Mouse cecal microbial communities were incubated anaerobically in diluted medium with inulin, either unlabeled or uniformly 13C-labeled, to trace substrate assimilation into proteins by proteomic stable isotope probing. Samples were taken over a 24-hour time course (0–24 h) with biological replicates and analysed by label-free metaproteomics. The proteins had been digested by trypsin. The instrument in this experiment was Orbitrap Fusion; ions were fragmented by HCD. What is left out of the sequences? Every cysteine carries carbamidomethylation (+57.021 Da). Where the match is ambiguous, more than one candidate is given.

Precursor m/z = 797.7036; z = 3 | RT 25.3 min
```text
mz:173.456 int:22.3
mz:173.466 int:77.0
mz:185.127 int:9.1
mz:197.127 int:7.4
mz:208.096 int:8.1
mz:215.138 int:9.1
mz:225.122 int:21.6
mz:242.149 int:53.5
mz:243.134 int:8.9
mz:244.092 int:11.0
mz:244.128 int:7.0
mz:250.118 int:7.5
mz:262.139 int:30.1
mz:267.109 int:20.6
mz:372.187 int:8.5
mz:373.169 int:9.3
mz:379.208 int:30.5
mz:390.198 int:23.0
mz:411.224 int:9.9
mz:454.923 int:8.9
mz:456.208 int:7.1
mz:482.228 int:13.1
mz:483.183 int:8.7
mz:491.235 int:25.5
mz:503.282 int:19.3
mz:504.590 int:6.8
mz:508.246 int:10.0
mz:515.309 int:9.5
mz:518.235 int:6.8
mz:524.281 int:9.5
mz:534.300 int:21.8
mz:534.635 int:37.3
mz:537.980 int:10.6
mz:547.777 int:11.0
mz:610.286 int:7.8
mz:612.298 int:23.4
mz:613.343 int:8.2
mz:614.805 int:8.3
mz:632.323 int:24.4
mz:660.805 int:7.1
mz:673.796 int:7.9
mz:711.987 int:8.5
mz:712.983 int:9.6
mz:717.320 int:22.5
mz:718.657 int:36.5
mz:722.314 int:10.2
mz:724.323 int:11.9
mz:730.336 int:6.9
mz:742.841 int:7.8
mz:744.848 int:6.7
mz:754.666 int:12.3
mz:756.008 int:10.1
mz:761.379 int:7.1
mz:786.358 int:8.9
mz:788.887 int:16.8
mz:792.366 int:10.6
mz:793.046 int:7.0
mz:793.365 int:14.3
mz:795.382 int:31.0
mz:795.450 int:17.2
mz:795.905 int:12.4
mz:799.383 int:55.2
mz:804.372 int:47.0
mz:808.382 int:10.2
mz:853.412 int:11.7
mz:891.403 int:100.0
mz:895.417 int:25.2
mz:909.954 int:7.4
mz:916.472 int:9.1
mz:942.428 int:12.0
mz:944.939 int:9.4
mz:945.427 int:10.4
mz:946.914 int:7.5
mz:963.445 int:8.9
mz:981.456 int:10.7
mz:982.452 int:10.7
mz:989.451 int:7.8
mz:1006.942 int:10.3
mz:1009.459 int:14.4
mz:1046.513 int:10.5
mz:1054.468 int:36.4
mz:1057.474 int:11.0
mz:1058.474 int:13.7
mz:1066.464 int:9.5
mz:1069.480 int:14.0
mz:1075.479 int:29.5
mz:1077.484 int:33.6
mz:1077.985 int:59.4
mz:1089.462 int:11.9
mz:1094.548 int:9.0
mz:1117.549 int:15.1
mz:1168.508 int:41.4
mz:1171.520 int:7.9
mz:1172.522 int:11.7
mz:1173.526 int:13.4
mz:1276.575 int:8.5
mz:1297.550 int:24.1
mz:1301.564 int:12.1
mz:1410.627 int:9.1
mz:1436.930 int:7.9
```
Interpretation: IQHETDKEIENYSGDELQDK
Probability: 0.99
Could also be: none
Chemical formula: C100H155N27O41
Calculated mass: 2390.0874 Da
Matched intensity: 46%
Bond coverage: 14 of 19
Measured neutral mass: 2390.089 Da
Order not shown by the fragments: I1-Q2, T5-D6, K7-E8, G14-D15, D19-K20
Matched peaks: y8 at 891.403, b2 at 242.149, y7 at 804.372, y10 at 1168.508, y9 at 1054.468, b3 at 379.208, y2 at 262.139, y18++ at 1075.479, b8++ at 491.235, y5 at 632.323, y11 at 1297.550, b10++ at 612.298, y3 at 390.198, y18+++ at 717.320, b2-NH3 at 225.122, int HE at 267.109, y4 at 503.282, b8-H2O++ at 482.228, y16++ at 942.428, b6 at 724.323, int EN at 244.092, b9++ at 547.777, b8 M+1 at 982.452, b8 at 981.456, y17++ at 1006.942, b4 at 508.246, y18-H2O++ at 1066.464, y3-NH3 at 373.169, int EI-CO at 215.138, y12 at 1410.627, b9 at 1094.548, int EI at 243.134, y7-H2O at 786.358, b8-H2O at 963.445, int HETD at 483.183, y3-H2O at 372.187, b11-NH3++ at 660.805, y2-H2O at 244.128